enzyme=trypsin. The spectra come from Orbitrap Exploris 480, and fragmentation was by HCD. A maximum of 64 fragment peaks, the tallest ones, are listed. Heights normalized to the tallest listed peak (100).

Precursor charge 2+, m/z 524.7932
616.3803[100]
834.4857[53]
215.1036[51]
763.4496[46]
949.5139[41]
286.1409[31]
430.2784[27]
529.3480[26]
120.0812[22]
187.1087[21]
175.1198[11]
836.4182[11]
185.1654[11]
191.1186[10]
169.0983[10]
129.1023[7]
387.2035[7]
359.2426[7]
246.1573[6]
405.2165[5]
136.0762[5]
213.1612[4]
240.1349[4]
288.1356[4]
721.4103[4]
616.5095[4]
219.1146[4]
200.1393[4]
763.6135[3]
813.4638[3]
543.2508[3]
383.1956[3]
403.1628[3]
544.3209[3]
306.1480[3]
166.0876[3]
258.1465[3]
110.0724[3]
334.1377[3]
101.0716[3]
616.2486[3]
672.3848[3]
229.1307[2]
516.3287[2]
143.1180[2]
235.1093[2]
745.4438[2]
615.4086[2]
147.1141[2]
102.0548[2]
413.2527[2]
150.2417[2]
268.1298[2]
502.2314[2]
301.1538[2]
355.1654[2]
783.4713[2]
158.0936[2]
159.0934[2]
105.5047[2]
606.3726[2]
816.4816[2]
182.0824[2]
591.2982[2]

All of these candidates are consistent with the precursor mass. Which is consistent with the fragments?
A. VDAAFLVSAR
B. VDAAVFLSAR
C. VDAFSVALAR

Choose C, VDAFSVALAR.

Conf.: confident
Peaks accounted for:
175.1198,y1 +R
246.1573,y2 +A
359.2426,y3 +L
430.2784,y4 +A
529.3480,y5 +V
616.3803,y6 +S
763.4496,y7 +F
834.4857,y8 +A
949.5139,y9 +D
215.1036,b2 +VD
286.1409,b3 +A
158.0936,y1-NH3
229.1307,y2-NH3
413.2527,y4-NH3
745.4438,y7-H2O
816.4816,y8-H2O
268.1298,b3-H2O
502.2314,b5-H2O
187.1087,a2
258.1465,a3
191.1186,int AF-CO
219.1146,int AF
235.1093,int FS
288.1356,int AFS-H2O
306.1480,int AFS
405.2165,int AFSV
120.0812,F immonium